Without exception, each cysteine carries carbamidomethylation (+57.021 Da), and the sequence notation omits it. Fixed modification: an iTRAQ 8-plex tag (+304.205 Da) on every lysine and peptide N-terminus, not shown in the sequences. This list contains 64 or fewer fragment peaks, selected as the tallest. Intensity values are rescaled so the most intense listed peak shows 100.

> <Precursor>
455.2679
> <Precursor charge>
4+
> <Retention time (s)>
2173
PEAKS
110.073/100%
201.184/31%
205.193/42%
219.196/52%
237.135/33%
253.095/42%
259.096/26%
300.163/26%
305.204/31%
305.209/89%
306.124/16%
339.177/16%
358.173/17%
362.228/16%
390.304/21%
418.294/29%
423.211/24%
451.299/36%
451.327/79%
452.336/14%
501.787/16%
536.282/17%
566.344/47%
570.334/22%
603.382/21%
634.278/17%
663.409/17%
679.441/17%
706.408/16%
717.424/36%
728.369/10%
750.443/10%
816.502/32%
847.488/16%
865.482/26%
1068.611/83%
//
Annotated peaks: 451.33 y(1); 566.34 y(2); 679.44 y(3); 750.44 y(4); 865.48 y(5); 501.79 y(6)^2+; 418.29 b(1); 717.42 b(4); 816.50 b(5); 1068.61 b(7); 570.33 b(8)^2+; 847.49 y(5)-H2O; 390.30 a(1); 237.14 internal-VH; 253.10 internal-HD; 110.07 immonium H; 305.21 intact tag; 452.34 y(1) 13C
Putative peptide: LEGLVHDAIDK
Confidence: very high, 99%
Modified residues: only the fixed ones | Precursor error: -4.6 ppm | Explained intensity: 62% | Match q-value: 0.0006 | Source protein: Aldehyde dehydrogenase domain-containing protein (Ahy_B04g070130, A0A444ZF13) | Measured neutral mass: 1817.042 Da | Stretches of unproven order: E2-L4

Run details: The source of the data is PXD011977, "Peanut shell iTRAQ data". The sample under study is from Arachis hypogaea. Sample details: run type: fraction series; material: shell; extract: high-pH reversed-phase peptide fraction; itraq channels: mixed treatment conditions. Peptides were produced with trypsin as the protease. MS instrument: TripleTOF 5600.